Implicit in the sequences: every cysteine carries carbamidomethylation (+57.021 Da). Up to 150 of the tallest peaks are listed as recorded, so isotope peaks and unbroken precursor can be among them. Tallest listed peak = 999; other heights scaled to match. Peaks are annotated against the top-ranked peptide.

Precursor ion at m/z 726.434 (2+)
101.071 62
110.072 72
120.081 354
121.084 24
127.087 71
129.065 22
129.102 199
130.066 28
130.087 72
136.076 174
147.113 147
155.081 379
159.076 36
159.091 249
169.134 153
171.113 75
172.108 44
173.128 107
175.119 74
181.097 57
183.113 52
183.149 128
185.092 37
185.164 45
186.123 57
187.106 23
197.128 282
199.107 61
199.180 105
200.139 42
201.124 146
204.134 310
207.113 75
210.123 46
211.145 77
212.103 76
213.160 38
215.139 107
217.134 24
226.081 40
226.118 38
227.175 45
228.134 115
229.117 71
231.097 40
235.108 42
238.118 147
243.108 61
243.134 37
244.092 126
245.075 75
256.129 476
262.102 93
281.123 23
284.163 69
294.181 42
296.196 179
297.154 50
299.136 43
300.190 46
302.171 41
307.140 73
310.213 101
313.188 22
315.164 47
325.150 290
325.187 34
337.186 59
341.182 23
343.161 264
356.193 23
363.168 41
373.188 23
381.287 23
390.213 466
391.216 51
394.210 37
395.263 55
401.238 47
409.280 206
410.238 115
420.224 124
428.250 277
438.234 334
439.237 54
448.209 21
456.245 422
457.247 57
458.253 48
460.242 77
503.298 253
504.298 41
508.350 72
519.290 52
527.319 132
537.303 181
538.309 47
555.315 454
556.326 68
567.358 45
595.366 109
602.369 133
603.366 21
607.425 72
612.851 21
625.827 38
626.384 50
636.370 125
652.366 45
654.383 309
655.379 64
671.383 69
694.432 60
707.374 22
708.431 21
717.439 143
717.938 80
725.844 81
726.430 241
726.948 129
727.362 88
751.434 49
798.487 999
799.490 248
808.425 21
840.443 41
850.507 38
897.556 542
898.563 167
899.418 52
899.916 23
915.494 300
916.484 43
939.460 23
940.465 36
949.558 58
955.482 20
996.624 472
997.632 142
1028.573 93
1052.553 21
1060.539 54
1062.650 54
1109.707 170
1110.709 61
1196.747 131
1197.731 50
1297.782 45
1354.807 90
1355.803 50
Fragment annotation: 147.113 y1 +K, 204.134 y2 +G, 390.213 y3 +W, 503.298 y4 +L, 602.369 y5 +V, 798.487 y7 +PV, 897.556 y8 +V, 996.624 y9 +V, 1109.707 y10 +L, 1196.747 y11 +S, 1297.782 y12 +T, 1354.807 y13 +G, 155.081 b2 +PG, 256.129 b3 +T, 343.161 b4 +S, 456.245 b5 +L, 555.315 b6 +V, 654.383 b7 +V, 751.434 b8 +P, 850.507 b9 +V, 1062.650 b11 +VL, 129.102 y1-H2O, 130.087 y1-NH3, 186.123 y2-H2O, 187.106 y2-NH3, 373.188 y3-NH3, 238.118 b3-H2O, 325.150 b4-H2O, 438.234 b5-H2O, 537.303 b6-H2O, 636.370 b7-H2O, 127.087 a2, 228.134 a3, 315.164 a4, 428.250 a5, 527.319 a6, 626.384 a7, 726.430 prec(2+), 159.076 internal-GT, 169.134 internal-VP-CO, 173.128 internal-SL-CO, 183.113 internal-SL-H2O, 185.164 internal-LV-CO, 197.128 internal-VP, 201.124 internal-SL, 213.160 internal-LV, 284.163 internal-TSL-H2O, 296.196 internal-VVP, 300.190 internal-SLV, 302.171 internal-TSL, 395.263 internal-VVPV, 401.238 internal-TSLV, 409.280 internal-LVVP, 159.091 Imm-W, 391.216 y3 M+1, 439.237 b5-H2O M+1, 457.247 b5 M+1, 504.298 y4 M+1, 538.309 b6-H2O M+1, 799.490 y7 M+1, 898.563 y8 M+1, 997.632 y9 M+1, 1110.709 y10 M+1, 1355.803 y13 M+1
Suggested sequence: PGTSLVVPVVLWGK
Confidence: 99%
Other contenders: none
PTMs: none
Elemental formula: C70H114N16O17
Theoretical neutral mass: 1450.8548 Da
Explained intensity: 67%
Bonds covered: 13 of 13
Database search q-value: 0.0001
Source protein: WD repeat-containing protein 7 (PSYICH_LOCUS11457, A0A9P0GC98)
Taxon: Psylliodes chrysocephalus

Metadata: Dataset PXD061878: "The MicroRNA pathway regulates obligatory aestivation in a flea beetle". The sample originates from Psylliodes chrysocephalus. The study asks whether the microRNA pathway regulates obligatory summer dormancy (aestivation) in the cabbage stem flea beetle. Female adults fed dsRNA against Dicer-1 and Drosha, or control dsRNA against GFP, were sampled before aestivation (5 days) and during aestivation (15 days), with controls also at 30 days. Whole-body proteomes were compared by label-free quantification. Sample details: material: whole body, adult females (pool of 4). Proteins were cut into peptides with trypsin. Instrument: Q Exactive; fragmentation: HCD.